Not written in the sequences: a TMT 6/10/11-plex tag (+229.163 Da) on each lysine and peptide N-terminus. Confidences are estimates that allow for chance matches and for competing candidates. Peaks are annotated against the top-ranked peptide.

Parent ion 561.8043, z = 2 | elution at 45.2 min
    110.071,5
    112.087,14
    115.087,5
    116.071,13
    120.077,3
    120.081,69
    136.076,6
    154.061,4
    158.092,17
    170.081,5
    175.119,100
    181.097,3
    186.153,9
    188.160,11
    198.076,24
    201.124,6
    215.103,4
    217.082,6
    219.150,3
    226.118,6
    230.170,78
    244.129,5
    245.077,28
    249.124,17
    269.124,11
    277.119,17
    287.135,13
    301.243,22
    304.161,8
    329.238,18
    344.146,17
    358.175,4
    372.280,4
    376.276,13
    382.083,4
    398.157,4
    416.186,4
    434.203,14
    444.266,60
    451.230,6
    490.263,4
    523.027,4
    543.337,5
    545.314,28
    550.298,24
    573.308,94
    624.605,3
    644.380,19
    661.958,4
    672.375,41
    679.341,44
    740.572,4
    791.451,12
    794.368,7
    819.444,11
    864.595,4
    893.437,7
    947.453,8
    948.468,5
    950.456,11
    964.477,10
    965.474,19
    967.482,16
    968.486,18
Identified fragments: 175.119: y1+; 573.308: b3+; 230.170: intact tag; 120.081: Imm-F; 444.266: b2+; 679.341: y5+; 672.375: b4+; 245.077: DE internal; 545.314: a3+; 550.298: y4+; 301.243: a1+; 644.380: a4+; 329.238: b1+; 277.119: FE internal; 249.124: FE-CO internal; 158.092: y1-NH3+; 344.146: DEV internal; 112.087: Imm-R-NH3; 434.203: y3-NH3+; 287.135: y2-NH3+; 791.451: a5+; 819.444: b5+; 304.161: y2+; 794.368: y6+; 451.230: y3+; 217.082: DE-CO internal
Suggested sequence: VDEVFER - secure, 99%
Cleavages seen: 6 of 6
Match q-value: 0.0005
Source protein: p54 protein (p54, O49927)
Protein's organism: Pisum sativum
Precursor neutral mass: 1121.594 Da
Order not fixed by the main ion series: none

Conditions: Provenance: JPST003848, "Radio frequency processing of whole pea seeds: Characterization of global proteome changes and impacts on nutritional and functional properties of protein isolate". The material is from Lathyrus oleraceus subsp. oleraceus. Sample conditions: material: seed protein isolate. Enzymatic digestion was performed using trypsin. The mass spectrometer used was Q Exactive, with HCD as the fragmentation method.